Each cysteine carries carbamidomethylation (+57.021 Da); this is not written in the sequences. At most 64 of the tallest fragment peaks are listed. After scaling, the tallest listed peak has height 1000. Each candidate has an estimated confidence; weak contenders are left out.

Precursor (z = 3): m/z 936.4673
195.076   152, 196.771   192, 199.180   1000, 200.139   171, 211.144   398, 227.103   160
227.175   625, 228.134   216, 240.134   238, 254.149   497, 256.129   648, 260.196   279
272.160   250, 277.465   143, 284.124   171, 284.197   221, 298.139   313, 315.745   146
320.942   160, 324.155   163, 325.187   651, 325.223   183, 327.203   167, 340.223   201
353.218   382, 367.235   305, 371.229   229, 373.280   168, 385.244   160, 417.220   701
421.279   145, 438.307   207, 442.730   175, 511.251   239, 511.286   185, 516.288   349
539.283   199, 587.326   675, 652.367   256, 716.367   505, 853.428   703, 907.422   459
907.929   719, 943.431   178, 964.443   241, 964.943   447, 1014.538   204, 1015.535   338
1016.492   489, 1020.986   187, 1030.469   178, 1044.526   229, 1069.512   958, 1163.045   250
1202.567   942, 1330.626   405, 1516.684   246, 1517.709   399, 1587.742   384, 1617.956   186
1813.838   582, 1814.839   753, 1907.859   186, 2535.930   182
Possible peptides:
1. ILGTVGEPINPEAWQWYHEAVGQGR (very strong)
Modified residues: none
Chemical formula: C128H187N35O37
Mass error: -0.9 ppm
Matched intensity: 69%
Cleavages seen: 16 of 24
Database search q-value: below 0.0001
Protein: Acetyl-coenzyme A synthetase, cytoplasmic (acss2l, A0A8C4IUQ1)
Observed mass: 2806.380 Da
Order not shown by the fragments: V5-E7, P11-E12, A13-W14, G22-R25
Peak assignments: 199.180 (a(2)), 1069.512 (y(18)++), 1202.567 (y(10)), 1814.839 (y(15) M+1), 907.929 (y(15)++ M+1), 853.428 (y(8)), 417.220 (y(4)), 587.326 (y(6)), 325.187 (int. PIN), 227.175 (b(2)), 1813.838 (y(15)), 716.367 (y(7)), 254.149 (int. LGT-H2O), 1016.492 (y(9)), 907.422 (y(15)++), 964.943 (y(16)++ M+1), 1330.626 (y(11)), 211.144 (int. PI), 1587.742 (y(13)), 516.288 (y(5)), 298.139 (int. PEA), 367.235 (b(4)-H2O), 652.367 (b(7)-H2O), 272.160 (int. LGT), 964.443 (y(16)++), 371.229 (int. LGTV), 284.197 (b(3)), 228.134 (int. IN), 1020.986 (y(17)++), 284.124 (int. GEP), 200.139 (int. IN-CO), 227.103 (int. EP), 385.244 (b(4))

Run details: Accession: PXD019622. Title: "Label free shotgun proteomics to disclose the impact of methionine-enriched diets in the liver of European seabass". The sample derives from Dicentrarchus labrax. Conditions of this sample: material: liver; time: 85 days of feeding. The peptides result from digestion with trypsin. The experiment used Q Exactive as its mass spectrometer.